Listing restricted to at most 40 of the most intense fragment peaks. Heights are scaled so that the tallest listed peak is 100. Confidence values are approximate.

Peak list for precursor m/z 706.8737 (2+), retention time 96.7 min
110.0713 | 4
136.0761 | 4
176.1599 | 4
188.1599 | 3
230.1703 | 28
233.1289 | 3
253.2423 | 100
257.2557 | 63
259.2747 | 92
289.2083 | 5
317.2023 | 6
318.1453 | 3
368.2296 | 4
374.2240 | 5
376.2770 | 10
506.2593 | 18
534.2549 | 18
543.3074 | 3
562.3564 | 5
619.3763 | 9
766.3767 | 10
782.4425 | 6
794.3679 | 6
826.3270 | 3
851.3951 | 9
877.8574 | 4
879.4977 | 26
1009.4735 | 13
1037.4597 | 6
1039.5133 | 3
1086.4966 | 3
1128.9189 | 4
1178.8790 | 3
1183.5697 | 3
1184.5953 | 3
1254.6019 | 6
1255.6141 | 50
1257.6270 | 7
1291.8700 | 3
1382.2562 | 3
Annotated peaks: y1 +K[TMT6plex] at 376.28; y2 +W at 562.36; y3 +G at 619.38; y4 +Y at 782.44; y5 +P at 879.50; y6 +C[Carbamidomethyl] at 1039.51; b1 +[TMT6plex]-S at 317.20; b2 +G at 374.22; b3 +C[Carbamidomethyl] at 534.25; b5 +PY at 794.37; b6 +G at 851.40; b7 +W at 1037.46; a1 at 289.21; a3 at 506.26; a5 at 766.38; a7 at 1009.47; int(PYG) at 318.15; imm. Y at 136.08; tag ion at 230.17
Call: [TMT6plex]-SGC[Carbamidomethyl]PYGWK[TMT6plex]
Match probability: 0.99
Molecular formula: C59[13C]8H99N13[15N]2O16S
Precursor mass error: +0.3 ppm
Explained intensity: 34%
Cleavages seen: 7 of 7
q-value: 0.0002
Taxon: Mytilus galloprovincialis
Precursor neutral mass: 1411.733 Da

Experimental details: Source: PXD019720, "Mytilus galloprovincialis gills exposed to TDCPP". Material from Mytilus galloprovincialis was analysed. Experimental condition: run type: fraction series; material: gills; mixed conditions: control, solvent control (acetone) and TDCPP 10 µg/L at 7 and 28 days; extract: high pH reversed-phase peptide fraction; fraction: fraction 7. The sample was digested using trypsin. Instrument: LTQ Orbitrap Elite.